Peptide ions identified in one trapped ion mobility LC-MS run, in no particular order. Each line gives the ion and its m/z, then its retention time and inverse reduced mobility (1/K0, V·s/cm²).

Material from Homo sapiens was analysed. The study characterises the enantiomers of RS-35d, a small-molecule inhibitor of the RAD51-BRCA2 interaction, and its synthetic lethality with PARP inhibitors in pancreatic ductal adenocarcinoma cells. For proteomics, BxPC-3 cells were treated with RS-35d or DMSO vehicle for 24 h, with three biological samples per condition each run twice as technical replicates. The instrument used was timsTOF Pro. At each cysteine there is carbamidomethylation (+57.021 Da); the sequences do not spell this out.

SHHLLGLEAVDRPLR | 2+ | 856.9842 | 26.9 min | 1.136
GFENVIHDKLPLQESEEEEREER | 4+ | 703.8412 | 31.8 min | 0.948
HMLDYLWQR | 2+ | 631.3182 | 36.9 min | 0.943
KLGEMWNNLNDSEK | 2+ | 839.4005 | 28.6 min | 1.065
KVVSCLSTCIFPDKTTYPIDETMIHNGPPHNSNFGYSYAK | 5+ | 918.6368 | 38.8 min | 1.044
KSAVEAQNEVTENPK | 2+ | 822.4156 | 14.9 min | 1.057
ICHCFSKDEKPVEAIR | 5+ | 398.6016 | 19.1 min | 0.759
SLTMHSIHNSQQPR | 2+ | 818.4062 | 14.6 min | 1.110
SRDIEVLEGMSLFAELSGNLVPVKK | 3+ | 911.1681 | 56.9 min | 1.175
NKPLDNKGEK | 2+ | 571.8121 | 18.5 min | 0.877
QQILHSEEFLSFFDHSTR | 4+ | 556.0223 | 43.2 min | 0.880
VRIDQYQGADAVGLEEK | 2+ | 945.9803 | 29.1 min | 1.124
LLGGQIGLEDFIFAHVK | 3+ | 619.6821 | 52.4 min | 0.901
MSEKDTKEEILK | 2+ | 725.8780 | 16.6 min | 1.026
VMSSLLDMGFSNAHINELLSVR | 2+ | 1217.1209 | 53.3 min | 1.394
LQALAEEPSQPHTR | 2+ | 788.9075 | 20.0 min | 1.067
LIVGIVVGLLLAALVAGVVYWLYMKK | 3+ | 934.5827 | 59.0 min | 1.228
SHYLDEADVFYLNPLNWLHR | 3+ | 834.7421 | 57.1 min | 1.067
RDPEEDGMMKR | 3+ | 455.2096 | 12.6 min | 0.769
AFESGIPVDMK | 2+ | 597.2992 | 40.9 min | 0.919
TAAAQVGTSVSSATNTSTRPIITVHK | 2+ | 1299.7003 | 25.5 min | 1.404
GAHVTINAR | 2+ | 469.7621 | 7.6 min | 0.844
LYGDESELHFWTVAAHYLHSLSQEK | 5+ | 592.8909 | 52.1 min | 0.897
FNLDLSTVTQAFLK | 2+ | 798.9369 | 57.4 min | 1.112
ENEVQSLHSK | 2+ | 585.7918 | 7.5 min | 0.916
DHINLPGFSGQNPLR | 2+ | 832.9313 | 37.7 min | 1.073
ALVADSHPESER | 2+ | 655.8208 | 14.6 min | 0.963
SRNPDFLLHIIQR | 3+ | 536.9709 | 36.4 min | 0.833
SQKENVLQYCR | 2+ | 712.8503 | 18.2 min | 0.970
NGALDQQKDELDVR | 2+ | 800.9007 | 22.6 min | 1.090
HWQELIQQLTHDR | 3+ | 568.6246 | 38.2 min | 0.838
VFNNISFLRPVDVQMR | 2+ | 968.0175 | 43.1 min | 1.183
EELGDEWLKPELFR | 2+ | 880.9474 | 45.0 min | 1.110
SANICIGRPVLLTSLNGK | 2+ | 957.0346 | 38.4 min | 1.189
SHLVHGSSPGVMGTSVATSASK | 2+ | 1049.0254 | 19.9 min | 1.206
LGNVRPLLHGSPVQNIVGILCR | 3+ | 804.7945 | 44.8 min | 0.965
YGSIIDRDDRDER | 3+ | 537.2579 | 16.8 min | 0.802
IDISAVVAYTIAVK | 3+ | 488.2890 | 58.8 min | 0.817
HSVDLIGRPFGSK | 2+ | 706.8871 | 25.2 min | 1.011
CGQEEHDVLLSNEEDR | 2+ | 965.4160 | 22.4 min | 1.114
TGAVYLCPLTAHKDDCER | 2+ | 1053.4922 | 25.4 min | 1.200
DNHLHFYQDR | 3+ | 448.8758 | 19.2 min | 0.784
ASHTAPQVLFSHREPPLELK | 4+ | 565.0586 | 29.6 min | 0.856
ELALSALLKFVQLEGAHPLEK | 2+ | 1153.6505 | 53.3 min | 1.347
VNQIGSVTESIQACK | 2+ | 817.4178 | 57.9 min | 1.056
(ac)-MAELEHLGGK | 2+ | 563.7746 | 26.6 min | 0.878
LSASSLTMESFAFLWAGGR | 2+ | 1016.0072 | 58.9 min | 1.173
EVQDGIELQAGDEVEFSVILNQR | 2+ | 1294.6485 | 58.5 min | 1.321
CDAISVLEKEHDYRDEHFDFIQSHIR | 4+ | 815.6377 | 36.4 min | 1.001
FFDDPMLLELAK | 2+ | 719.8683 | 52.5 min | 1.014
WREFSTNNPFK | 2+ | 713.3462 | 30.0 min | 0.972
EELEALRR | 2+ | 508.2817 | 18.2 min | 0.843
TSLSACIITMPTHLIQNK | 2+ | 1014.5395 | 42.8 min | 1.274
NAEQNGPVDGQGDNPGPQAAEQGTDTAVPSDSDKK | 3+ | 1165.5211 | 23.4 min | 1.051
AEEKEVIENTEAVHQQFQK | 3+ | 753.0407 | 24.4 min | 0.993
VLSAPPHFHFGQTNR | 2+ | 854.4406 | 26.1 min | 1.088
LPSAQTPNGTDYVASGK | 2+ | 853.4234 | 25.3 min | 1.076
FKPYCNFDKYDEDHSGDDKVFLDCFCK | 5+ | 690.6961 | 35.5 min | 0.927
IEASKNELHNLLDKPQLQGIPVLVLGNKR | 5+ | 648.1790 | 41.8 min | 0.936
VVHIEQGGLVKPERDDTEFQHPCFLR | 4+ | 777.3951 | 31.7 min | 0.988
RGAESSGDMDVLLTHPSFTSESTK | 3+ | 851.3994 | 33.3 min | 1.067
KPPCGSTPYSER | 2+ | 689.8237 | 12.8 min | 0.954
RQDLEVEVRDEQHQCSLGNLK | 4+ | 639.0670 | 25.6 min | 0.886
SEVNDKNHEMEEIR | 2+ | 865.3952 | 13.2 min | 1.061
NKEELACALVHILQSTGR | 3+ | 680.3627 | 44.3 min | 0.959
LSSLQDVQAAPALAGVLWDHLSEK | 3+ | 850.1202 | 53.3 min | 1.120
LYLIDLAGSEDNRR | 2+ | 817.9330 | 37.4 min | 1.119
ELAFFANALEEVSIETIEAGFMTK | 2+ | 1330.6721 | 59.0 min | 1.378
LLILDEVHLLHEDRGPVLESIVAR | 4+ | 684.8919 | 48.4 min | 0.947
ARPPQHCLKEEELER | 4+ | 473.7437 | 14.5 min | 0.814